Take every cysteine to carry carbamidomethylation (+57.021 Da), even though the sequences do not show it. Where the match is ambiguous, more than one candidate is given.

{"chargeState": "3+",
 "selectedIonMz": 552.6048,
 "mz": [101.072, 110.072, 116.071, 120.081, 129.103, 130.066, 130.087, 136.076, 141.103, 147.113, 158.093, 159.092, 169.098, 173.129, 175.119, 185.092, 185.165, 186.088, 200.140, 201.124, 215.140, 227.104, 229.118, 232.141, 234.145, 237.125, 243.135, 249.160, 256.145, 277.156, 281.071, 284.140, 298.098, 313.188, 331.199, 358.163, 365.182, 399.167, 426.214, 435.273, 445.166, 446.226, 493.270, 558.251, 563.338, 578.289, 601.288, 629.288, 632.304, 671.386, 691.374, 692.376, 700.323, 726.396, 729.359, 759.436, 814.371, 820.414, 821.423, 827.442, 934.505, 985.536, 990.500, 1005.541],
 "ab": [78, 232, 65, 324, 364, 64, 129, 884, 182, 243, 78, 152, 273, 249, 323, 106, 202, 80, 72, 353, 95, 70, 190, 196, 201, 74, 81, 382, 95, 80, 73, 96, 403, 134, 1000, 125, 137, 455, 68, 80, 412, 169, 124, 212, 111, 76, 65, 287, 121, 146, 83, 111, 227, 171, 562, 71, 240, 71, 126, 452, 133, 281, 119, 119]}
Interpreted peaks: 147.11 (y1 +K), 234.15 (y2 +S), 331.20 (y3 +P), 446.23 (y4 +D), 632.30 (y5 +W), 729.36 (y6 +P), 365.18 (y6²⁺), 298.10 (b2 +CH), 445.17 (b3 +F), 558.25 (b4 +L), 629.29 (b5 +A), 700.32 (b6 +A), 814.37 (b7 +N), 129.10 (y1-H2O), 130.09 (y1-NH3), 313.19 (y3-H2O), 158.09 (int(AN-CO)), 185.09 (int(PS)), 186.09 (int(AN)), 256.15 (int(PW-CO)), 284.14 (int(PW)), 399.17 (int(PWD)), 110.07 (imm H), 120.08 (imm F), 159.09 (imm W)
Best hit: CHFLAANIPWDPSK, secure
Modifications: only the fixed ones
Formula: C76H110N20O20S
Calculated monoisotopic mass: 1654.7926 Da
Matched intensity: 50%
Bonds covered: 12 of 13
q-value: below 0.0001
Source protein: Large ribosomal subunit protein mL38 (mrpl35, Q7RXV8)
Protein positions: 294-307
Observed mass: 1654.793 Da

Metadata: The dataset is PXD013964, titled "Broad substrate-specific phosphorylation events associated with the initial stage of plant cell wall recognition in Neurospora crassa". The analysed material came from Neurospora crassa. Sample conditions: strain: FGSC 2489; genotype: wild type; medium: Vogel's salts, pre-grown on 2% sucrose; treatment: cellobiose; dose: 0.5%; time: 2 minute. Digestion was done with trypsin. The mass spectrometer was Q Exactive.